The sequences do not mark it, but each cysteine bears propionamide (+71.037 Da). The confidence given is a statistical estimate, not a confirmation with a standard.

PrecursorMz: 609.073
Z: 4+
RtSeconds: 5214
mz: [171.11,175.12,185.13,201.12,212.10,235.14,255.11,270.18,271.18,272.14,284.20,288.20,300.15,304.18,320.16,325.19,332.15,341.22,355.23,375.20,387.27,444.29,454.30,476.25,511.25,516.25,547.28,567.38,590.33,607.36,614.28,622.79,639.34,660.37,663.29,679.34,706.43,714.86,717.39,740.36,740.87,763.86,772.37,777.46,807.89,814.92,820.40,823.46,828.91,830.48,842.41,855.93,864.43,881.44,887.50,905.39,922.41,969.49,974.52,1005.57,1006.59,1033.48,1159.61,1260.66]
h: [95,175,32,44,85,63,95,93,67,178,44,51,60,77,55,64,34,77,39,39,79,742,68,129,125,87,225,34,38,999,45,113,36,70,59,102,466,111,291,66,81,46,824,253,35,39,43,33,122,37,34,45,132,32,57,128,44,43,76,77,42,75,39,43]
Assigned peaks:
- y1 +R, 175.12
- y2 +L, 288.20
- y3 +V, 387.27
- y4 +G, 444.29
- y5 +Y, 607.36
- y5++, 304.18
- y6 +V, 706.43
- y7 +A, 777.46
- y9 +DL, 1005.57
- b2 +DR, 272.14
- b4 +PF, 516.25
- b5 +M(+15.99), 663.29
- b5++, 332.15
- b8 +GGQ, 905.39
- b9 +K, 1033.48
- b11++ +PN, 622.79
- b12++ +L, 679.34
- b13++ +A, 714.86
- b14++ +D, 772.37
- b15++ +L, 828.91
- b16++ +A, 864.43
- y2-NH3, 271.18
- y5-NH3, 590.33
- b2-NH3, 255.11
- b9-CH4SO, 969.49
- b11-NH3++, 614.28
- b14-NH3++, 763.86
- b15-NH3++, 820.40
- internal LA, 185.13
- internal PN, 212.10
- internal LAV, 284.20
- internal LAD, 300.15
- internal VYG, 320.16
- internal PNL, 325.19
- internal PNLAD, 511.25
Leading candidate: DRPFM(+15.99)GGQKPNLADLAVYGVLR - 99%
Elemental formula: C108H173N31O31S
Calculated monoisotopic mass: 2432.2634 Da
Matched intensity: 74%
Cleavages seen: 16 of 21
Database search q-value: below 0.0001
Protein's organism: Bos taurus
Order not shown by the fragments: D1-R2, P3-F4, G6-Q8, P10-N11
Further peaks fit a co-eluting peptide: GLVALITGGASGLGLATAER, charge 3, m/z 609.68; its peaks: b2 171.11, b3 270.18, b4 341.22, y3 375.20, b5 454.30, y4 476.25, y5 547.28, b6 567.38, y6 660.37, y7 717.39, y9 887.50, y10 974.52, y13 1159.61, y14 1260.66

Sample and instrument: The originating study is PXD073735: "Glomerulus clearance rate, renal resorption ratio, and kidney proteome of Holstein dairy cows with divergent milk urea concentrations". The specimen is from Bos taurus. Sample conditions: strain: German Holstein; material: kidney cortex and medulla; medium: total mixed ration, 15% crude protein. Cleavage enzyme: trypsin. Instrument | Q Exactive HF.